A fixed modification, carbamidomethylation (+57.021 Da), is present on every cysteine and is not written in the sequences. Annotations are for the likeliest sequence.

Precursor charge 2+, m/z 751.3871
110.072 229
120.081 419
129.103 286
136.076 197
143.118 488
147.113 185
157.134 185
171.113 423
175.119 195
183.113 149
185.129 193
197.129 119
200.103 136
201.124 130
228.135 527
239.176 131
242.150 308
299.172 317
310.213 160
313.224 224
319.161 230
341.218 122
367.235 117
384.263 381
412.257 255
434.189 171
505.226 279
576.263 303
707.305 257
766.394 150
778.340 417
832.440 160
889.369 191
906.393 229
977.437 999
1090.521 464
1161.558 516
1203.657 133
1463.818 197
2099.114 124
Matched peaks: y1 +K (147.113), y3 +GD (319.161), y4 +D (434.189), y5 +A (505.226), y6 +A (576.263), y7 +M (707.305), y8 +A (778.340), y9 +Q (906.393), y10 +A (977.437), y11 +I (1090.521), y12 +A (1161.558), b2 +GI (171.113), b3 +G (228.135), b4 +L (341.218), b5 +A (412.257), y1-H2O (129.103), y9-NH3 (889.369), a2 (143.118), a4 (313.224), a5 (384.263), int(LA-CO) (157.134), int(LA) (185.129), int(AQ) (200.103), int(GLA) (242.150)
Sequence: GIGLAIAQAMAADGDK (firm, 99%)
Calculated monoisotopic mass: 1500.7606 Da | Mass error: -0.7 ppm | Bond coverage: 13 of 15 | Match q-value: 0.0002 | From protein: 3-oxoacyl-[acyl-carrier-protein] reductase FabG1 (fabG6, A0ABY3YVC2) | Measured neutral mass: 1500.760 Da | Order not shown by the fragments: G1-I2, G14-D15

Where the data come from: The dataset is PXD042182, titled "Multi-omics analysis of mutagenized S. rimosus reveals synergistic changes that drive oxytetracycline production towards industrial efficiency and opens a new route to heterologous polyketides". The sample under study is from Streptomyces rimosus subsp. rimosus. Digested with trypsin. Which instrument? Q Exactive HF. Fragments with a clear isotope pattern were recalculated as singly charged ions.